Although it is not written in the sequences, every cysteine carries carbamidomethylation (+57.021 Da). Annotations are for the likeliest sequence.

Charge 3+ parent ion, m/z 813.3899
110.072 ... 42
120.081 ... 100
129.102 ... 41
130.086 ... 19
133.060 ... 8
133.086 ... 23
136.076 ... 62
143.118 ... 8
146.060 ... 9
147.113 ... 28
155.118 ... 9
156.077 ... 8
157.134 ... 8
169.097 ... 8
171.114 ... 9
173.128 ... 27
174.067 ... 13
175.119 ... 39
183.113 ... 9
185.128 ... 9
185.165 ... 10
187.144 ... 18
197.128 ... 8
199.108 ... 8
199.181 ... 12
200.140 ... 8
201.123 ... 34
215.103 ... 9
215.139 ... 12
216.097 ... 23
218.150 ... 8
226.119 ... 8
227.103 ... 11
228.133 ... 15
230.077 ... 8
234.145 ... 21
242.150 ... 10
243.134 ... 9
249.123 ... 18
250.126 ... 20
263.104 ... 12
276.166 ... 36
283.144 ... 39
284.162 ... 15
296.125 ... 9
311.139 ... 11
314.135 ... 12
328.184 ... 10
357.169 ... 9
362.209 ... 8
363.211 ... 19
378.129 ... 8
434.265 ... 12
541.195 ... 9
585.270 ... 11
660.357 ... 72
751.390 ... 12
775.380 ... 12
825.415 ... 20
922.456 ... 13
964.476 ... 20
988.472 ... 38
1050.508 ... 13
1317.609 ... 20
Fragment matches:
m/z 147.113: y1
m/z 234.145: y2
m/z 434.265: y4
m/z 660.357: y6
m/z 775.380: y7
m/z 922.456: y8
m/z 1050.508: y10
m/z 201.123: b2
m/z 129.102: y1-H2O
m/z 130.086: y1-NH3
m/z 183.113: b2-H2O
m/z 284.162: b3-H2O
m/z 173.128: a2
m/z 242.150: int. LGA
m/z 296.125: int. PES-H2O
m/z 314.135: int. PES
m/z 110.072: immonium H
m/z 120.081: immonium F
Proposed peptide: ISTMNTFHVEDLGAFDPESLSK
Est. probability: 90%
Modifications: none | Intensity explained: 41% | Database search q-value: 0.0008

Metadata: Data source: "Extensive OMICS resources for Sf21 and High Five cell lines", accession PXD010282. The study covers Spodoptera frugiperda and Trichoplusia ni. Experimental condition: strain: Sf21; material: cells; extract: tryptic peptides, high pH reversed-phase prefractionated; method: MaxQuant Andromeda peak list, HCD FTMS. Protease: trypsin. Multiply charged fragments may be listed at their singly charged m/z, since the data were charge-deconvoluted.